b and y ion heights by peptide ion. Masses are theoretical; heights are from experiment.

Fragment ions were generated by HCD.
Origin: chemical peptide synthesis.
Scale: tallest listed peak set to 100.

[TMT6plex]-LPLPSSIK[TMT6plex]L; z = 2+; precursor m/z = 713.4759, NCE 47
343.254 : 100 <b1>
440.307 : 27 <b2>
489.360 : 54 <y2>
553.391 : 18 <b3>
602.444 : 14 <y3>
689.476 : 17 <y4>
737.476 : 2 <b5>
776.508 : 17 <y5>
824.508 : 3 <b6>
873.561 : 47 <y6>
986.645 : 5 <y7>
1083.698 : 9 <y8>

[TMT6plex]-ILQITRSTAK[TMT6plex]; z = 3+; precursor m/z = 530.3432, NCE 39
343.254 : 40 <b1>
376.276 : 100 <y1>
396.250 : 3 <y5²⁺>
446.774 : 4 <y6²⁺>
447.313 : 36 <y2>
456.338 : 32 <b2>
477.819 : 21 <b6²⁺>
503.316 : 6 <y7²⁺>
521.335 : 6 <b7²⁺>
548.361 : 27 <y3>
567.346 : 12 <y8²⁺>
571.858 : 4 <b8²⁺>
584.397 : 61 <b3>
607.377 : 6 <b9²⁺>
623.888 : 44 <y9²⁺>
635.393 : 51 <y4>
697.481 : 23 <b4>
798.529 : 8 <b5>

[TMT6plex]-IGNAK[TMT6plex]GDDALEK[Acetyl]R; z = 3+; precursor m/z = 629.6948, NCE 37
175.119 : 59 <y1>
343.254 : 30 <b1>
345.224 : 99 <y2>
400.276 : 9 <b2>
471.810 : 13 <b5²⁺>
474.267 : 6 <y3>
500.321 : 4 <b6²⁺>
514.319 : 12 <b3>
557.835 : 44 <b7²⁺>
585.356 : 7 <b4>
587.351 : 5 <y4>
615.348 : 100 <b8²⁺>
650.867 : 34 <b9²⁺>
651.864 : 7 <y9²⁺>
658.388 : 59 <y5>
687.383 : 5 <y10²⁺>
707.409 : 23 <b10²⁺>
744.404 : 4 <y11²⁺>
771.930 : 34 <b11²⁺>
772.915 : 35 <y12²⁺>
773.415 : 46 <y6>
856.983 : 20 <b12²⁺>
888.442 : 3 <y7>
945.464 : 8 <y8>